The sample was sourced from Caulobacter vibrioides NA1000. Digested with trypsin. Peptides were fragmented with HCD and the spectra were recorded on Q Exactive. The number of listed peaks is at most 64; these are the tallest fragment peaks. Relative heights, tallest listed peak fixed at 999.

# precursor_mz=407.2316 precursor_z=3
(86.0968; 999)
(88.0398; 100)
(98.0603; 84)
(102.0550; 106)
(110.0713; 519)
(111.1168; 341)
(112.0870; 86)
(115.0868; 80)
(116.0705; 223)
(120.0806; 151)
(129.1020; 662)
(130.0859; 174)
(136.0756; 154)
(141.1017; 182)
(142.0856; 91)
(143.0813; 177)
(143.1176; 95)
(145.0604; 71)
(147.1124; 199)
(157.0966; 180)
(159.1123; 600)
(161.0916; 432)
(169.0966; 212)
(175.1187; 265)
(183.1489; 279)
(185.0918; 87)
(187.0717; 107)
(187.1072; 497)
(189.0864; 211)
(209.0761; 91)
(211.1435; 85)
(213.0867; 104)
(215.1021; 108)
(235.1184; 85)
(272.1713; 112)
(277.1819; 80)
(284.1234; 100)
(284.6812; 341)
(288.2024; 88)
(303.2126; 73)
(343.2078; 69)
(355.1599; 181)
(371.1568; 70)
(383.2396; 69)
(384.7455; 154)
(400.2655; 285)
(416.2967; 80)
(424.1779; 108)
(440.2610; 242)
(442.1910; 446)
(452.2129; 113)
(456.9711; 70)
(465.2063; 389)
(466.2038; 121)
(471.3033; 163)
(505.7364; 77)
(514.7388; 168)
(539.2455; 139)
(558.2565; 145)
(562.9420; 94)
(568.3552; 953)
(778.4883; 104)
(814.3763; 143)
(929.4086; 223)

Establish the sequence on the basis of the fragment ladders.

For precursor m/z 407.2316 and charge 3+: neutral mass 1218.673 Da.

The y ions, taken from the C-terminus, build up from water plus a proton (19.018):
y1 147.1124: +128.0946 = K
y2 303.2126: +156.1002 = R
y3 400.2655: +97.0529 = P
y4 471.3033: +71.0378 = A
y5 568.3552: +97.0519 = P
y7 778.4883: +210.1331 = a mass that would fit L/I + P
From: last y ion; to: whole peptide (MH+); difference: 441.19 = an unresolved gap

b series | from N-terminus | start H+ (1.007):
b2 185.0918: +184.0845 = a mass that would fit P + S
b(n) 371.1568: +186.0650 = a mass that would fit W, or A + D, or E + G
b(n) 442.1910: +71.0342 = A
b(n) 539.2455: +97.0545 = P

Given the precursor mass, the b ion at 539.2455 and the y ion at 568.3552 break bonds that are 113.09 apart: L/I

From these steps alone: [184.0845][186.0650]APLPAPRK. Leu and Ile weigh the same, so both are written L.

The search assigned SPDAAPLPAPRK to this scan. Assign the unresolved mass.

Gap 184.0845 -> SP (184.085)
Gap 186.0650 -> DA (186.064)
Whole peptide: calculated 1218.672 Da, measured 1218.673.

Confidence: 99%
Fragment assignments:
ion	m/z
immonium L/I	86.10
immonium D	88.04
immonium R-NH3	112.09
y1-H2O	129.10
y1-NH3	130.09
y1	147.11
a2	157.10
b2	185.09
int. PDA	284.12
y5^2	284.68
y2	303.21
int. PDAA	355.16
b4	371.16
y3-NH3	383.24
y3	400.27
b5-H2O	424.18
b5	442.19
int. PDAAP	452.21
y4	471.30
b6	539.25
y5	568.36
y7	778.49